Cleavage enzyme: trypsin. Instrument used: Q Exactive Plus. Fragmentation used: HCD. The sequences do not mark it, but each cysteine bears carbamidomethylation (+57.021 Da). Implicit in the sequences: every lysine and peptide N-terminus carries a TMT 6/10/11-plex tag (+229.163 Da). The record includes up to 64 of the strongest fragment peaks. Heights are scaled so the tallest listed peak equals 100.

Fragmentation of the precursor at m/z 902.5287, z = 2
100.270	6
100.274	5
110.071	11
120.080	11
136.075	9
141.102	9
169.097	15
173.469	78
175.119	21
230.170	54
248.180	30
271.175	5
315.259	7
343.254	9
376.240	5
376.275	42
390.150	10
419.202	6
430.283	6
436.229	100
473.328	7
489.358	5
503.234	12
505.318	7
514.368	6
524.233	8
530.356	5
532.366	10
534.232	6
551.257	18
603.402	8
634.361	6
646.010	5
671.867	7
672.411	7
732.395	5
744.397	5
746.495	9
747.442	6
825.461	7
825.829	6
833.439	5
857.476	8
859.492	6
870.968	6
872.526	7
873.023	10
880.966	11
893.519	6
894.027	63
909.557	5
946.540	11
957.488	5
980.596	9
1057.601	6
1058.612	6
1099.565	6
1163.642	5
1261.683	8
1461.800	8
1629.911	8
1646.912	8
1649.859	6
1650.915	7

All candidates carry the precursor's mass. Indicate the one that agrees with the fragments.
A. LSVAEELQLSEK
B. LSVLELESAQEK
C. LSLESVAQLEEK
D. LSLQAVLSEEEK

Final answer: C, LSLESVAQLEEK.

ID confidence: 99%
Fragment matches:
| m/z | ion |
|---|---|
| 230.170 | whole tag |
| 376.275 | y1 |
| 946.540 | y6 |
| 343.254 | b1 |
| 1261.683 | y9 |
| 1461.800 | y11 |
| 505.318 | y2 |
| 315.259 | a1 |
| 672.411 | b4 |
| 634.361 | y3 |
| 430.283 | b2 |
| 893.519 | parent-H2O++ |
| 1058.612 | b8 13C |
| 1057.601 | b8 |
| 747.442 | y4 |